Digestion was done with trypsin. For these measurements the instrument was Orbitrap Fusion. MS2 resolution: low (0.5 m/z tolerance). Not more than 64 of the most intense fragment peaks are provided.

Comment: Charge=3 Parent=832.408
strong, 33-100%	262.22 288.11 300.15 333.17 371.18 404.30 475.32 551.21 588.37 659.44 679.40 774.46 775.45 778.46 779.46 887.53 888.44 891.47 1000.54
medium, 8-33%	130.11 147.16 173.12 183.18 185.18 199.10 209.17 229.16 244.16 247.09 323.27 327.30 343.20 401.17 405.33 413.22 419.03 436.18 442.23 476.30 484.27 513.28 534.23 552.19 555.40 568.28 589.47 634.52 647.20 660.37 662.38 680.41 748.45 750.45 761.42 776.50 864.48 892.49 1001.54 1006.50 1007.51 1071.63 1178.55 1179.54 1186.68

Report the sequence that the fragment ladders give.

The precursor sits at m/z 832.408 with charge 3+, so the neutral mass is 2494.202 Da.

y-ion series, C-terminus onward, starting at 19.018 (water plus a proton):
y1 147.16: +128.14 = K/Q
y2 262.22: +115.06 = D
y3 333.17: +70.95 = A
y4 404.30: +71.13 = A
y5 475.32: +71.02 = A
y6 588.37: +113.05 = L/I
y7 659.44: +71.07 = A
y8 774.46: +115.02 = D
y9 887.53: +113.07 = L/I
y10 1000.54: +113.01 = L/I
y11 1071.63: +71.09 = A
y12 1186.68: +115.05 = D
Going from the last y ion to the whole peptide (MH+): 1308.53 = an unresolved gap

b series, N-terminal end first, starting from the mass of a proton (1.007):
b2 209.17: +208.16 = perhaps A + H (order unknown)
b3 323.27: +114.10 = N
b4 436.18: +112.91 = L/I
b5 551.21: +115.03 = D
b6 679.40: +128.19 = K/Q
b7 778.46: +99.06 = V
b8 891.47: +113.01 = L/I
b9 1006.50: +115.03 = D
b11 1178.55: +172.05 = perhaps A + T, or D + G (order unknown)

From b 1178.55, y 1186.68 and the neutral mass: 130.99 = M

From these steps alone: <208.16>NLD(K/Q)VLD<172.05>MDALLDALAAAD(K/Q). Read L as L or I.

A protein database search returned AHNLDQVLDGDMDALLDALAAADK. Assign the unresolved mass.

Gap 208.16 -> AH (208.096)
Gap 172.05 -> GD (172.048)
Peptide mass: 2494.201 Da (calculated).

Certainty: very high, 99%
Ions assigned: 130.11 y1-NH3; 147.16 y1; 209.17 b2; 244.16 y2-H2O; 262.22 y2; 323.27 b3; 333.17 y3; 404.30 y4; 405.33 y4+i; 436.18 b4; 475.32 y5; 476.30 y5+i; 534.23 b5-NH3; 551.21 b5; 552.19 b5+i; 588.37 y6; 589.47 y6+i; 659.44 y7; 660.37 y7+i; 662.38 b6-NH3; 679.40 b6; 680.41 b6+i; 748.45 b14(2+); 750.45 a7; 761.42 b7-NH3; 774.46 y8; 775.45 y8+i; 778.46 b7; 779.46 b7+i; 887.53 y9; 888.44 y9+i; 891.47 b8; 892.49 b8+i; 1000.54 y10; 1001.54 y10+i; 1006.50 b9; 1007.51 b9+i; 1071.63 y11; 1178.55 b11; 1179.54 b11+i; 1186.68 y12